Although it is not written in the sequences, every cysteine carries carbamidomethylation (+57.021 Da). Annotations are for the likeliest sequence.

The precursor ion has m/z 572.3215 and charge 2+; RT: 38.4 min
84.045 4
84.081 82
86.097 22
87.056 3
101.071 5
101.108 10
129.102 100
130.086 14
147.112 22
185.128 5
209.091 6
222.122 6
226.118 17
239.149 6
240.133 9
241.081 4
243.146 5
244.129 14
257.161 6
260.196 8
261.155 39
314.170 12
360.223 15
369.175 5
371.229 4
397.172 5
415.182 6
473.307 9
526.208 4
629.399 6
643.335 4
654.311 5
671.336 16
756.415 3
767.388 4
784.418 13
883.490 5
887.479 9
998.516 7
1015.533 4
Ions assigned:
ion	m/z
y_1 +K	147.112
y_2 +N	261.155
y_3 +V	360.223
y_4 +I	473.307
y_6 +GV	629.399
y_8 +EE	887.479
y_9 +Q	1015.533
b_2 +KQ	257.161
b_6	671.336
b_7 +I	784.418
b_8 +V	883.490
y_1-18	129.102
y_1-17	130.086
y_2-18	243.146
y_2-17	244.129
y_9-17	998.516
b_2-18	239.149
b_2-17	240.133
b_3-17	369.175
b_6-17	654.311
b_7-17	767.388
a_1	101.108
a_6	643.335
int EEGV	415.182
imm(E-18)	84.045
imm(K-17)	84.081
imm(L/I)	86.097
imm(N)	87.056
imm(Q)	101.071
Matches: {"KQEEGVIVNK": "confident, 99%"}
Modifications: none | Molecular formula: C49H86N14O17 | Calculated mass: 1142.6295 Da | Matched intensity: 86% | Bonds covered: 7 of 9 | Precursor neutral mass: 1142.628 Da

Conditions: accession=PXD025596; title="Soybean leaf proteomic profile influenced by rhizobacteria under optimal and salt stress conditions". This sample is of Glycine max origin. Soybean seeds were inoculated with the rhizobacteria Rhizobium sp. SL42, Hydrogenophaga sp. SL48, or both, with or without Bradyrhizobium japonicum, and grown under optimal or 150 mM NaCl conditions. Leaf proteomes were compared between inoculated and control plants to study growth promotion and salt stress responses. The sample: material: leaf; setting: growth chamber, vermiculite; time: 28 days after planting. Protease used: trypsin. Instrument = Q Exactive HF.